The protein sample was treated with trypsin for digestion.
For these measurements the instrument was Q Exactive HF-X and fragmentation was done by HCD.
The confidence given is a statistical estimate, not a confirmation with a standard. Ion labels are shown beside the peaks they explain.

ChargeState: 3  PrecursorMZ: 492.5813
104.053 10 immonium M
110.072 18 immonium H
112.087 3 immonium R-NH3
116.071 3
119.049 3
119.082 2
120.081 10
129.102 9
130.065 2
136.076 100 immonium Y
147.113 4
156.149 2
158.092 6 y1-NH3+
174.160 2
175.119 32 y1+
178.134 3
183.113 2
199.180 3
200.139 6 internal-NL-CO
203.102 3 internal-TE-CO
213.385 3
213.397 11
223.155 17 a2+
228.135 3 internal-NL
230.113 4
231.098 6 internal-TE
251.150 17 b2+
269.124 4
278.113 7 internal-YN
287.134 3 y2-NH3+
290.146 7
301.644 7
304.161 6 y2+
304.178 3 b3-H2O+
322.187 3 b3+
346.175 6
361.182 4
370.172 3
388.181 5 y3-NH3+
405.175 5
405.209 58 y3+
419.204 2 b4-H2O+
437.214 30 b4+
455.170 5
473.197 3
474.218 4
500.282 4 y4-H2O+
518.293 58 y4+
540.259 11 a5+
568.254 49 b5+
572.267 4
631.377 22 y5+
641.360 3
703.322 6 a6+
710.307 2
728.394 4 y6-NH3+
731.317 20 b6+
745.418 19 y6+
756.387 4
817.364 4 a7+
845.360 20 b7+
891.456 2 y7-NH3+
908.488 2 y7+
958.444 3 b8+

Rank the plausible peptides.
HIADMYNLLTER, 99%

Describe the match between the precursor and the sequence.
A theoretical m/z of 492.5819 puts the error at -1.2 ppm.

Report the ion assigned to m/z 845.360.
The identity of the m/z 845.360 peak is b7+: the first 7 residues (HIADMYN), charge 1+.

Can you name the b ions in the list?
b2, b3, b4, b5, b6, b7 and b8.

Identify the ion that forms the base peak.
The ion immonium Y accounts for m/z 136.076: the immonium ion of tyrosine.